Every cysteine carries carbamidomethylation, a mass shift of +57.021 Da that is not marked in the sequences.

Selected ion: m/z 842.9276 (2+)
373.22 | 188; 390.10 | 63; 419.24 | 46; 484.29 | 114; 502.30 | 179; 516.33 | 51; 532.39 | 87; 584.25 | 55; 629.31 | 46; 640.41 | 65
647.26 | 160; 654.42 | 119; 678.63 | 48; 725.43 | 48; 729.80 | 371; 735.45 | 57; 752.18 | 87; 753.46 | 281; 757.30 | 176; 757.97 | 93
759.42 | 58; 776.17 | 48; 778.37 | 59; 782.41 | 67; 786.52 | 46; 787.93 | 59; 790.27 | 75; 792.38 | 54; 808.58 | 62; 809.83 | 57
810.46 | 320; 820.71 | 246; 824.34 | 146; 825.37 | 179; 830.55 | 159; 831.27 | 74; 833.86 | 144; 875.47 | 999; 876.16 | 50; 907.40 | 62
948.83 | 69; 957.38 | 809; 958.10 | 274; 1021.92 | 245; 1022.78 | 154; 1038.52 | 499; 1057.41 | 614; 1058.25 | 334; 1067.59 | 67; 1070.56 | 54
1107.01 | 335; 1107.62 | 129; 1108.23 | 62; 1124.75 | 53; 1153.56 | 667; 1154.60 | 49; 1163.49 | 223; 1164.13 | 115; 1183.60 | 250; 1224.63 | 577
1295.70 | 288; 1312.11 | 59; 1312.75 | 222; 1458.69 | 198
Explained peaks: 875.47 [y7]; 1153.56 [y9]; 1224.63 [y10]; 1038.52 [y8]; 729.80 [y12++]; 810.46 [b7]; 1295.70 [y11]; 1183.60 [b10]; 1312.75 [b11]; 1458.69 [y12]; 373.22 [y3]; 502.30 [y4]; 647.26 [b6]; 833.86 [precursor-H2O++]; 484.29 [y4-H2O]; 532.39 [b5]; 782.41 [a7]; 907.40 [b8]; 778.37 [y6]; 792.38 [b7-H2O]; 1070.56 [b9]; 1154.60 [y9 13C]; 629.31 [b6-H2O]; 786.52 [y13++]
Peptide call: ILYAADYPYIEPEK (high)
Calculated monoisotopic mass: 1683.8396 Da; Intensity explained: 49%; Bond coverage: 11 of 13; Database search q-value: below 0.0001; Protein match: Amidohydrolase family protein (NWMN_2479, A0A0H3KJ04); Protein positions: 290-303; Taxon: Staphylococcus aureus; Observed mass: 1683.841 Da; Order not shown by the fragments: P12-K14

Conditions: Derived from Staphylococcus aureus subsp. aureus str. Newman. Digestion of the proteins employed trypsin. MS/MS fragmentation: CID. MS2 resolution: low (0.5 m/z tolerance).